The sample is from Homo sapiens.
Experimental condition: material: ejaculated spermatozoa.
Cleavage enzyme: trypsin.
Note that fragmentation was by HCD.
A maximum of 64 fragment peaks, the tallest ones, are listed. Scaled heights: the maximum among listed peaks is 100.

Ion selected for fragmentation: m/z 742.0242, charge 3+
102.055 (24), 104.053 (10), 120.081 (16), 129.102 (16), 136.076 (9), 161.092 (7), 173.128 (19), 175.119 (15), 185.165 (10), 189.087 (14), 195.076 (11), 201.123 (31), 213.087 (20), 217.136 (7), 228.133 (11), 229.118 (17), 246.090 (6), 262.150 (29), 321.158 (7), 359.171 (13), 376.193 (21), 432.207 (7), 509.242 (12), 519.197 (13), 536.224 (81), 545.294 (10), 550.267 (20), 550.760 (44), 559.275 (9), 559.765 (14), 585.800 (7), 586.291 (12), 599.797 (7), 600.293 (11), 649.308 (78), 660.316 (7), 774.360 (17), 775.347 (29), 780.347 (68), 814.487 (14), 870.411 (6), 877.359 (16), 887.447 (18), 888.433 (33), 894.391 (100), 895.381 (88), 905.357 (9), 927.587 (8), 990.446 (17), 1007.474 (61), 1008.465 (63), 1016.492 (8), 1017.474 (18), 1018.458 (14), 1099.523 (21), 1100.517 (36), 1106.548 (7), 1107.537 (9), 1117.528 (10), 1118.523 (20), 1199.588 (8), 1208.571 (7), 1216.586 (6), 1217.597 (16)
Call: TSN[Deamidated]KIDDIETVINMLC[Carbamidomethyl]NSR
Estimated confidence: 99%
Modified residues: deamidation on N3 and carbamidomethylation on C16 | Formula: C90H154N26O35S2 | Monoisotopic mass: 2223.0511 Da | Precursor error: -0.2 ppm | Backbone bonds with an ion: 16 of 18 | Measured neutral mass: 2223.051 Da | Order taken from the database: T1-S2, N3-K4
Interpreted peaks:
175.119: y1
262.150: y2
376.193: y3
536.224: y4
649.308: y5
780.347: y6
894.391: y7
1007.474: y8
1106.548: y9
189.087: b2
432.207: b4
545.294: b5
660.316: b6
775.347: b7
888.433: b8
1017.474: b9
509.242: b9²⁺
1118.523: b10
559.765: b10²⁺
1217.597: b11
359.171: y3-NH3
519.197: y4-NH3
877.359: y7-NH3
990.446: y8-NH3
774.360: y13-NH3²⁺
870.411: b8-H2O
1100.517: b10-H2O
550.760: b10-H2O²⁺
1199.588: b11-H2O
600.293: b11-H2O²⁺
161.092: a2
173.128: int. TV-CO
201.123: int. TV
228.133: int. IN
229.118: int. ID
246.090: int. NM
102.055: E immonium
104.053: M immonium